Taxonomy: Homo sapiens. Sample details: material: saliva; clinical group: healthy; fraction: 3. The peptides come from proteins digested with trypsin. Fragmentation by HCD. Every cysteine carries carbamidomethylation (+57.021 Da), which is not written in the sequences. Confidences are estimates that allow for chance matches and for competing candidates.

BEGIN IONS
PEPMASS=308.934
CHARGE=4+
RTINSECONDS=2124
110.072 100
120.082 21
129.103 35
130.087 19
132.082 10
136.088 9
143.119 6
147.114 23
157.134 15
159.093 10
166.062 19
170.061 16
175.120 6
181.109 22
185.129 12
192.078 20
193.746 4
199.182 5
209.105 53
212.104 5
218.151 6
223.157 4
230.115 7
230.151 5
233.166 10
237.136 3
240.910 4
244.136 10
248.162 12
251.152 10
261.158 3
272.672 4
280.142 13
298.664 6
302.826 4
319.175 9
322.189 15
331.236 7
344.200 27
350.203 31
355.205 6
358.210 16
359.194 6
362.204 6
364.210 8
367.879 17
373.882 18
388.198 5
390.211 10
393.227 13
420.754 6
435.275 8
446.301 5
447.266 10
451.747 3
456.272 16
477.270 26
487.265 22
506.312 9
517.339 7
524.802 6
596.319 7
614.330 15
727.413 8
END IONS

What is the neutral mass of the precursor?
Evaluating 4 × (m/z − 1.00728) gives 1231.707 Da.

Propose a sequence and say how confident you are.
LAHALLHTQTK (confidence 99%)

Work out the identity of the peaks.
- 110.072: immonium H
- 129.103: y1-H2O
- 130.087: y1-NH3
- 147.114: y1
- 157.134: a2
- 181.109: AH-CO internal
- 185.129: b2
- 209.105: AH internal
- 212.104: TQ-H2O internal
- 223.157: LH-CO internal
- 230.115: TQ internal
- 230.151: y2-H2O
- 248.162: y2
- 251.152: LH internal
- 280.142: AHA internal
- 298.664: y5-H2O 2+
- 322.189: b3
- 350.203: y9 3+
- 355.205: y6-H2O 2+
- 358.210: y3-H2O
- 359.194: y3-NH3
- 364.210: y6 2+
- 373.882: y10 3+
- 393.227: b4
- 420.754: y7 2+
- 435.275: HALL internal
- 447.266: y8-H2O 2+
- 456.272: y8 2+
- 477.270: y4
- 506.312: b5
- 524.802: y9 2+
- 596.319: y5-H2O
- 614.330: y5
- 727.413: y6

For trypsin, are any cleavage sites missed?
No missed cleavages.

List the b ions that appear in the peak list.
b2, b3, b4 and b5.

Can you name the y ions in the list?
y1, y2, y4, y5, y6, y7, y8, y9 and y10.